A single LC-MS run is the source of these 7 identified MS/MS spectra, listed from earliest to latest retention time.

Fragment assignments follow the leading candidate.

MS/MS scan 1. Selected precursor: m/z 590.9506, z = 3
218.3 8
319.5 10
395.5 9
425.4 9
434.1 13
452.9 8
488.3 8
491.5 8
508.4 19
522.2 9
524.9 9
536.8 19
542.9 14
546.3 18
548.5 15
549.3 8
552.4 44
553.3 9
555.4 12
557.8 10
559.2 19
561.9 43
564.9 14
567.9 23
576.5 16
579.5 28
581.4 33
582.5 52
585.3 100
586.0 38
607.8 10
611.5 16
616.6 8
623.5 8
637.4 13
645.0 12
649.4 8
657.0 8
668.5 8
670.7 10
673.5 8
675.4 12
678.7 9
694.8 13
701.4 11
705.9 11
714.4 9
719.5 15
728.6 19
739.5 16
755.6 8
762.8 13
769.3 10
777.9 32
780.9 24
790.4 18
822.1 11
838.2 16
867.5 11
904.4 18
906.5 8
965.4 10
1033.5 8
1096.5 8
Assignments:
546.3,y_4
675.4,y_5 +E
790.4,y_6 +D
904.4,y_7 +N
452.9,y_7 2+
1033.5,y_8 +E
567.9,y_9 2+ +T
508.4,b_4
637.4,b_5 +E
319.5,b_5 2+
867.5,b_7 +TE
434.1,b_7 2+
491.5,b_8 2+ +N
1096.5,b_9 +D
425.4,b_7-H2O 2+
585.3,parent-H2O 3+
ID: TRHLETENDEENRK, probability 99%
PTMs: none; Precursor neutral mass: 1769.830 Da

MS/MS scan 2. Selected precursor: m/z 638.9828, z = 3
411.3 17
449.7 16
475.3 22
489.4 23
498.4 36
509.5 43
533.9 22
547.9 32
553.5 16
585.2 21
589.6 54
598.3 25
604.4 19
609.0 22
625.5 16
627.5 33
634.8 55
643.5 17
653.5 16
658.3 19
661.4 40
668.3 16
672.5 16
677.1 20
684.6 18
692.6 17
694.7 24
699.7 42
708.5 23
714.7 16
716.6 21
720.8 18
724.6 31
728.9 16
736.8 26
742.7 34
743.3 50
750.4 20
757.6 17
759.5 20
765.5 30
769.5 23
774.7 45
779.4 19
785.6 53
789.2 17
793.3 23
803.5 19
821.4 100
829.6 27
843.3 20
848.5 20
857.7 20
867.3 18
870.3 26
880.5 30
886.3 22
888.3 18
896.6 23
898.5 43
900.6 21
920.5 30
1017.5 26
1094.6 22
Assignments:
475.3,y_4
661.4,y_6 +AD
821.4,y_7 +C[Carbamidomethyl]
920.5,y_8 +V
1017.5,y_9 +P
509.5,y_9 2+
742.7,y_13 2+
898.5,b_7
498.4,b_8 2+ +P
1094.6,b_9 +V
547.9,b_9 2+
720.8,b_12 2+ +C[Carbamidomethyl]AD
880.5,b_7-H2O
ID: FKRYESSPVC[Carbamidomethyl]ADLQSK, probability 90%
PTMs: carbamidomethylation on C10; Precursor neutral mass: 1913.927 Da

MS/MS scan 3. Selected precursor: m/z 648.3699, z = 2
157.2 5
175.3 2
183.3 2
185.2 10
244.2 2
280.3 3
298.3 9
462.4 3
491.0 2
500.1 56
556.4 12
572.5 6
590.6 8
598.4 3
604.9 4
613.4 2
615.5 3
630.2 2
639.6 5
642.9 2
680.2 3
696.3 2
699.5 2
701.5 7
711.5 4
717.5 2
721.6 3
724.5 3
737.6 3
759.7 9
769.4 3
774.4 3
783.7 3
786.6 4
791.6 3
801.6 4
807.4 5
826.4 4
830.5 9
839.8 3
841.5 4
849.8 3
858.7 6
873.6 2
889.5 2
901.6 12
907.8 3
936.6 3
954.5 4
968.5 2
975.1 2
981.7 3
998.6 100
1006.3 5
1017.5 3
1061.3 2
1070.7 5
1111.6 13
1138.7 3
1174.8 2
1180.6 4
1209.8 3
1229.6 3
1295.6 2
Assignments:
175.3,y_1 +R
572.5,y_5
701.5,y_6 +E
830.5,y_7 +E
901.6,y_8 +A
998.6,y_9 +P
500.1,y_9 2+
1111.6,y_10 +L
556.4,y_10 2+
604.9,y_11 2+ +P
185.2,b_2 +SP
298.3,b_3 +L
724.5,b_7
981.7,y_9-NH3
280.3,b_3-H2O
639.6,parent-H2O 2+
ID: SPLPAEEGLKVR, probability 99%
PTMs: none; Precursor neutral mass: 1294.725 Da

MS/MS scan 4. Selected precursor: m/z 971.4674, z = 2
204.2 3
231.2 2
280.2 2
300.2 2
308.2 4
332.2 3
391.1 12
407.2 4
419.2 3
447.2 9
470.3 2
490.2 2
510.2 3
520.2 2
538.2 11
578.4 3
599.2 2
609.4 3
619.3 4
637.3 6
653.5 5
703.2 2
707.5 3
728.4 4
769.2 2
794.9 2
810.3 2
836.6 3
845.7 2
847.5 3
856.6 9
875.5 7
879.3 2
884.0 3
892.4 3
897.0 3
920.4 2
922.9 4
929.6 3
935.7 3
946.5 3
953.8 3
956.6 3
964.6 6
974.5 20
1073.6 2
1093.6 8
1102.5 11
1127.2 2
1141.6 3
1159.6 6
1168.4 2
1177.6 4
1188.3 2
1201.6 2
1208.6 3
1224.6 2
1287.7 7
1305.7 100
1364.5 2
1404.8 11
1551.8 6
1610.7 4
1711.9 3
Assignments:
204.2,y_2 +GK
332.2,y_3 +K
578.4,y_5 +FV
707.5,y_6 +E
836.6,y_7 +E
964.6,y_8 +K
1093.6,y_9 +E
1208.6,y_10 +D
1305.7,y_11 +P
653.5,y_11 2+
1404.8,y_12 +V
1551.8,y_13 +F
1711.9,y_14 +C[Carbamidomethyl]
856.6,y_14 2+
231.2,b_2 +TE
391.1,b_3 +C[Carbamidomethyl]
538.2,b_4 +F
637.3,b_5 +V
1364.5,b_11
1610.7,b_13 +FV
946.5,y_8-H2O
1287.7,y_11-H2O
520.2,b_4-H2O
619.3,b_5-H2O
510.2,a_4
ID: TEC[Carbamidomethyl]FVPDEKEEFVKGK, probability 99%
PTMs: carbamidomethylation on C3; Precursor neutral mass: 1940.920 Da

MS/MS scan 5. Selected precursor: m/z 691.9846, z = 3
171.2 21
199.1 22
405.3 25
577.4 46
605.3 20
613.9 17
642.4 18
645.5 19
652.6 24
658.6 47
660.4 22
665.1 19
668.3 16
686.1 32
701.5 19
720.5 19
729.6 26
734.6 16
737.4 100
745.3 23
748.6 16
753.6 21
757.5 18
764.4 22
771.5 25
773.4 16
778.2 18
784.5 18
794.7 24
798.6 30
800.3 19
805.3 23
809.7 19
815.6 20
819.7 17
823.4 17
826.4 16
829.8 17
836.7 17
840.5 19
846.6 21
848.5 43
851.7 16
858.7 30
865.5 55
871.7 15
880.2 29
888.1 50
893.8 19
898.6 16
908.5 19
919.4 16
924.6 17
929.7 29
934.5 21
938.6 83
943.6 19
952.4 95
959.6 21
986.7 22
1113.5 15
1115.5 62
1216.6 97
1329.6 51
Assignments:
405.3,y_3 +VMR
577.4,y_5 +GD
737.4,y_6 +C[Carbamidomethyl]
865.5,y_7 +Q
952.4,y_8 +S
1115.5,y_9 +Y
1216.6,y_10 +T
1329.6,y_11 +I
729.6,y_12 2+ +K
888.1,y_15 2+ +GEM
938.6,y_16 2+ +T
658.6,y_17 3+ +P
199.1,b_2 +TP
745.3,b_7
959.6,b_9 +IT
605.3,b_11 2+ +YS
778.2,b_14 2+ +QC[Carbamidomethyl]G
848.5,y_7-NH3
934.5,y_8-H2O
929.7,y_16-H2O 2+
840.5,b_8-H2O
660.4,b_12-H2O 2+
826.4,b_15-H2O 2+
171.2,a_2
686.1,parent-H2O 3+
ID: TPTGEMKITYSQC[Carbamidomethyl]GDVMR, probability 99%
PTMs: carbamidomethylation on C13; Precursor neutral mass: 2072.932 Da

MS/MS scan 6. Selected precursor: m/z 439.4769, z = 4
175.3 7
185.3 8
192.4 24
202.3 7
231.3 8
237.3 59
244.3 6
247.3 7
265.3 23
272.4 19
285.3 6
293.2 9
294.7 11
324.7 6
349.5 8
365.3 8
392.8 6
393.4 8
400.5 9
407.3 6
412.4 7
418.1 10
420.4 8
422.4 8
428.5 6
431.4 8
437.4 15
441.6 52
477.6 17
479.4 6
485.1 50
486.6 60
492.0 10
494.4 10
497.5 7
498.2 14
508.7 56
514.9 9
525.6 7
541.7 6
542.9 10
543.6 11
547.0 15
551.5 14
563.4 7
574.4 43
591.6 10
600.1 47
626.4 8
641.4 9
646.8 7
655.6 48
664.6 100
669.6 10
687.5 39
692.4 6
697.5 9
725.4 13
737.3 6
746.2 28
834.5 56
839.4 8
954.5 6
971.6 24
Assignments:
272.4,y_2 +PR
244.3,y_4 2+ +SK
574.4,y_5 +S
687.5,y_6 +L
834.5,y_7 +F
418.1,y_7 2+
971.6,y_8 +H
486.6,y_8 2+
542.9,y_9 2+ +L
600.1,y_10 2+ +N
664.6,y_11 2+ +E
746.2,y_12 2+ +Y
400.5,y_10 3+ or y_3
591.6,b_9 2+ or y_10-NH3 2+
ID: YTYENLHFLSSKPR, probability 99%
PTMs: none; Precursor neutral mass: 1753.878 Da

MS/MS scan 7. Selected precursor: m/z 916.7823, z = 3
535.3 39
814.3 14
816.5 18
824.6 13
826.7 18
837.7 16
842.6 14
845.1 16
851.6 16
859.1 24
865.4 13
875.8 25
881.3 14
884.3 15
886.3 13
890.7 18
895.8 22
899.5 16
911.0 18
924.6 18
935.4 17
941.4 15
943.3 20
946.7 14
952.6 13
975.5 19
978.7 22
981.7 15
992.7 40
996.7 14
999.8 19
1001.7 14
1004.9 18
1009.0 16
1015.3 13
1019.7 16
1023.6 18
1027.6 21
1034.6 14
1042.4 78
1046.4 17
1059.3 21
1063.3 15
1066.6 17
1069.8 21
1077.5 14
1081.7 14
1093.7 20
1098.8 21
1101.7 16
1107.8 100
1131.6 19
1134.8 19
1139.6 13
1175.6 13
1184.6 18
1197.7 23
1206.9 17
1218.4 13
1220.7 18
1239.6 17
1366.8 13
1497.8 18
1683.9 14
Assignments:
535.3,y_5
935.4,y_9
952.6,y_18 2+
1218.4,b_10
859.1,b_15 2+
943.3,b_17 2+ +PA
992.7,b_18 2+ +V
1042.4,b_19 2+ +V
1107.8,b_20 2+ +M
1206.9,b_22 2+ +PT
1098.8,b_20-H2O 2+
1197.7,b_22-H2O 2+
911.0,parent-H2O 3+
ID: TITSQWKEEDATVARPAVVMPTM[Oxidation]GN, probability 90%
PTMs: oxidation on M23; Precursor neutral mass: 2747.325 Da

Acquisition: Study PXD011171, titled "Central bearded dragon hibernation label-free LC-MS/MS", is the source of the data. Sample species: Pogona vitticeps. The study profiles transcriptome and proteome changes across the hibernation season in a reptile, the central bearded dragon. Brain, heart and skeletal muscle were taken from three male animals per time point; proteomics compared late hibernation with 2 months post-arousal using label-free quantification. Protein digestion was performed with trypsin. Spectra were acquired on Orbitrap Fusion Lumos. MS2 resolution: low (0.5 m/z tolerance).